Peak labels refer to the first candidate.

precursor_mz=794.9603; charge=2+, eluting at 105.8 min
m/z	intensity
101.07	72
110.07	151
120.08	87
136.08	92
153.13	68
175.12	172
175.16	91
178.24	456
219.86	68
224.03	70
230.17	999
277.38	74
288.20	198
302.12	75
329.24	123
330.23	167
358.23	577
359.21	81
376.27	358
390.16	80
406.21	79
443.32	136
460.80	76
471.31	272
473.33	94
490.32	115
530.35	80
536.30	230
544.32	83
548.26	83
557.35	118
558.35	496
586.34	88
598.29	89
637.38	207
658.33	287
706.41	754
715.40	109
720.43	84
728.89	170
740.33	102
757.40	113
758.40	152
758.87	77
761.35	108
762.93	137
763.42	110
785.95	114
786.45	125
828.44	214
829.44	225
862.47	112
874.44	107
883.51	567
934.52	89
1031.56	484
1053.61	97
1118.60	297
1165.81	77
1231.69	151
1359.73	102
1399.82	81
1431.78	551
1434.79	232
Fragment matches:
101.07: imm. Q
230.17: cleaved tag
330.23: a1
358.23: b1
376.27: y1
443.32: a2
471.31: b2
530.35: a3
536.30: y2
558.35: b3
637.38: b4-H2O
706.41: y4
785.95: precursor-H2O++
786.45: precursor-NH3++
883.51: b6
934.52: y6
1031.56: y7
1053.61: b8
1118.60: y8
1231.69: y9
Likeliest peptide: (+229.16)-QLSPLDGIC(+57.02)K(+229.16) (0.99)
Mods: a TMT 6/10/11-plex tag on the N-terminus, carbamidomethylation on C9 and a TMT 6/10/11-plex tag on K10
Elemental formula: C64[13C]8H123N15[15N]2O20S
Monoisotopic mass: 1587.9060 Da
Error: +0.0 ppm
Matched intensity: 52%
Backbone bonds with an ion: 7 of 9
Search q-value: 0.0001
From protein: Saposin B-type domain-containing protein (LOC123384520, A0ABI7VZ12)
Residues: 120-129
Observed mass: 1587.906 Da

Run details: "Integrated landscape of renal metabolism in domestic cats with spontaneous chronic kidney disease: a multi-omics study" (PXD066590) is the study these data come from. The sample derives from Felis catus. Tissue bead-beaten in RIPA, spiked with beta-lactoglobulin, reduced, alkylated, acetone precipitated, trypsin/Lys-C digested, TMT 6-plex labelled, pooled, RP and SCX cleaned; nanoLC-MS/MS on Orbitrap Fusion Lumos, three injections per TMT set. Sample conditions: material: kidney cortex. Digested with trypsin. The mass spectrometer used for acquisition was Orbitrap Fusion Lumos.